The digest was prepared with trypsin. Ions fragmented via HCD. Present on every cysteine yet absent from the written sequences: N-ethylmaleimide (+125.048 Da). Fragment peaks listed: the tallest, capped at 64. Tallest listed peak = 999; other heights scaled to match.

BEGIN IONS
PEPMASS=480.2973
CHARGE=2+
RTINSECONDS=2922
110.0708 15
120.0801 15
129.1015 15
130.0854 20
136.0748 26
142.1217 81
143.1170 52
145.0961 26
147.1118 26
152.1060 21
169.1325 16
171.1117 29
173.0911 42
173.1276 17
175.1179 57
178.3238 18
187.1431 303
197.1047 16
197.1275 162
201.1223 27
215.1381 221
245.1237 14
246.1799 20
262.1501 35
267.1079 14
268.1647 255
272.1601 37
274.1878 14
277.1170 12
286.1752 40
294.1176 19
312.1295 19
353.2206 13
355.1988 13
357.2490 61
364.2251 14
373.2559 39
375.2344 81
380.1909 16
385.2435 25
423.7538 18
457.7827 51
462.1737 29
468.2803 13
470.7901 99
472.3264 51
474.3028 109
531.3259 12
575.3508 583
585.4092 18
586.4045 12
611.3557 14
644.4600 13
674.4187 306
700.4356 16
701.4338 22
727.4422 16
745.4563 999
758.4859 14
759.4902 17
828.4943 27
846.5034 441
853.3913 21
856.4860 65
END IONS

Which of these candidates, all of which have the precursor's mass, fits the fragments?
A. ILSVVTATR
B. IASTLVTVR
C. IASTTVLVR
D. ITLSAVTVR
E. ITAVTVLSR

ITAVTVLSR, listed as E. Match counts for b and y ions: 3 for A, 7 for B, 5 for C, 8 for D and 12 for E.

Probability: 0.99
Peak annotations: y1 (175.1179), y2 (262.1501), y3 (375.2344), y4 (474.3028), y5 (575.3508), y6 (674.4187), y7 (745.4563), y8 (846.5034), y8^2 (423.7538), b2 (215.1381), b3 (286.1752), b4 (385.2435), y2-NH3 (245.1237), y7-H2O (727.4422), y7-H2O^2 (364.2251), y8-H2O (828.4943), b2-H2O (197.1275), b3-H2O (268.1647), b5-H2O (468.2803), a2 (187.1431), a4 (357.2490), internal-AV-CO (143.1170), internal-TA-CO (145.0961), internal-AV (171.1117), internal-TA (173.0911), internal-VT-CO (173.1276), internal-VT (201.1223), internal-TAV (272.1601)